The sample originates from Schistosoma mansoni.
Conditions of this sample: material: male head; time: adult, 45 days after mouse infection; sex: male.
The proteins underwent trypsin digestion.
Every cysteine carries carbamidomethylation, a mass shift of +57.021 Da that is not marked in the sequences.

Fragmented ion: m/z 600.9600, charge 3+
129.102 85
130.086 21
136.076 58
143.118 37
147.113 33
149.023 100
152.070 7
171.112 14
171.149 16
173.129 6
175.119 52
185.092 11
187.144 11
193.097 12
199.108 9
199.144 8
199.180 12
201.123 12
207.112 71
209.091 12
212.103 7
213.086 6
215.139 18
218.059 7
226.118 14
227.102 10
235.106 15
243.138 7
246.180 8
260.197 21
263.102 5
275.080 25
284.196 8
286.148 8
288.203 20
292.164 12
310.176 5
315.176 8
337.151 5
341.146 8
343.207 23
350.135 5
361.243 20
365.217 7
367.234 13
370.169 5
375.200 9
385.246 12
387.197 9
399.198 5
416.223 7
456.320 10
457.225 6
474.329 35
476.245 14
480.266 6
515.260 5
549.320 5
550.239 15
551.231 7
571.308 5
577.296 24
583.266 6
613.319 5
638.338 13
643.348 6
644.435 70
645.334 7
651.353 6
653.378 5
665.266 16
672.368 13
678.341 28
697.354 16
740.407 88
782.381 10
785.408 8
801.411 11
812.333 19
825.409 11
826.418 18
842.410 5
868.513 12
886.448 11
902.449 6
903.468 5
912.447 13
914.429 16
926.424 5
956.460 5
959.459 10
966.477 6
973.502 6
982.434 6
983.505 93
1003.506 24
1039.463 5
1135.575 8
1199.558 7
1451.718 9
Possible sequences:
#1 SFDPENKPTFSAHPAR 0.99
Mods: none; Chemical formula: C80H117N23O25; Calculated mass: 1799.8591 Da; Precursor error: -0.5 ppm; Explained intensity: 19%; Backbone bonds with an ion: 10 of 15; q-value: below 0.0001; Source protein: Nucleolar protein 10 (C4QM46); Residues: 19-34; Protein's organism: Schistosoma mansoni; Neutral mass: 1799.858 Da
Interpreted peaks:
y1	175.12
a2	207.11
b2	235.11
y3	343.21
b3	350.14
y4	480.27
y11(2+)	613.32
y6	638.34
y7	785.41
y8	886.45
y9-NH3	966.48
y9	983.51
y13	1451.72